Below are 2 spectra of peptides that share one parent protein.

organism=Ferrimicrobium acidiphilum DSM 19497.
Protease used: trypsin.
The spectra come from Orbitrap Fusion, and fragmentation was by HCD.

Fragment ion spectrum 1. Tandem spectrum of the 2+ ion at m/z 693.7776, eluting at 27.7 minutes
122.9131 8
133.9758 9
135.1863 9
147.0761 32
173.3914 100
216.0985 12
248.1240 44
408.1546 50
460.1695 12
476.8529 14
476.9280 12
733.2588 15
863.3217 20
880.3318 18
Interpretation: TNEDADSFVC(cam)TQ
Match confidence: confident
Matched peaks:
122.9131 8 ?
133.9758 9 ?
135.1863 9 ?
147.0761 32 y1
173.3914 100 ?
216.0985 12 b2
248.1240 44 y2
408.1546 50 y3
460.1695 12 b4
476.8529 14 ?
476.9280 12 ?
733.2588 15 b7
863.3217 20 ?
880.3318 18 b8

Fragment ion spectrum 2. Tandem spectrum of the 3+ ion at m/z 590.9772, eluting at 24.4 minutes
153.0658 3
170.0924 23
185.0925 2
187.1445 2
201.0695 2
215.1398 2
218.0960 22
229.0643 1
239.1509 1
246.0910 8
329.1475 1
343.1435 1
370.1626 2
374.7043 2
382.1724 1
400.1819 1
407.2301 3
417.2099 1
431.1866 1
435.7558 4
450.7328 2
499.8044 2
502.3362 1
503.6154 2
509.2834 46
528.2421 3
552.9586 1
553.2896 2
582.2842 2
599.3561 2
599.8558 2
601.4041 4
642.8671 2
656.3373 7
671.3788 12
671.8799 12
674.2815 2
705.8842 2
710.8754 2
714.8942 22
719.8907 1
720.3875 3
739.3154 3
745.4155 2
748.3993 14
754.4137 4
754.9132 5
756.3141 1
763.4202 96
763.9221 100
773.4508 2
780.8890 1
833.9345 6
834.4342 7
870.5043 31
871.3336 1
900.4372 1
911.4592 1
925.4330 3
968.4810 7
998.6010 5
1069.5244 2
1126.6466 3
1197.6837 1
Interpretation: NMPSGSAQKPGDVLITR
Match confidence: confident
Matched peaks:
153.0658 3 ?
170.0924 23 ?
185.0925 2 internal PS
187.1445 2 internal IT-CO
201.0695 2 ?
215.1398 2 internal IT
218.0960 22 a2
229.0643 1 b2-NH3
239.1509 1 ?
246.0910 8 b2
329.1475 1 internal PSGS
343.1435 1 b3
370.1626 2 ?
374.7043 2 ?
382.1724 1 ?
400.1819 1 internal PSGSA
407.2301 3 ?
417.2099 1 ?
431.1866 1 ?
435.7558 4 y8^2+
450.7328 2 ?
499.8044 2 y9^2+
502.3362 1 y4
503.6154 2 ?
509.2834 46 y15^3+
528.2421 3 internal PSGSAQ
552.9586 1 ?
553.2896 2 ?
582.2842 2 ?
599.3561 2 y11^2+
599.8558 2 y11^2+ isotope
601.4041 4 y5
642.8671 2 y12^2+
656.3373 7 ?
671.3788 12 y13^2+
671.8799 12 y13^2+ isotope
674.2815 2 ?
705.8842 2 y14-H2O^2+
710.8754 2 ?
714.8942 22 y14^2+
719.8907 1 ?
720.3875 3 ?
739.3154 3 ?
745.4155 2 ?
748.3993 14 ?
754.4137 4 y15-H2O^2+
754.9132 5 y15-NH3^2+
756.3141 1 ?
763.4202 96 y15^2+
763.9221 100 y15^2+ isotope
773.4508 2 y7
780.8890 1 ?
833.9345 6 ?
834.4342 7 ?
870.5043 31 y8
871.3336 1 ?
900.4372 1 ?
911.4592 1 ?
925.4330 3 ?
968.4810 7 ?
998.6010 5 y9
1069.5244 2 ?
1126.6466 3 ?
1197.6837 1 ?

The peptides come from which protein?
Probable cytosol aminopeptidase (pepA, A0A0D8FY16).

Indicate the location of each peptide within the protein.
TNEDADSFVCTQ (105-116), NMPSGSAQKPGDVLITR (277-293).

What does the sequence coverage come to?
Coverage 6% (29/454 residues).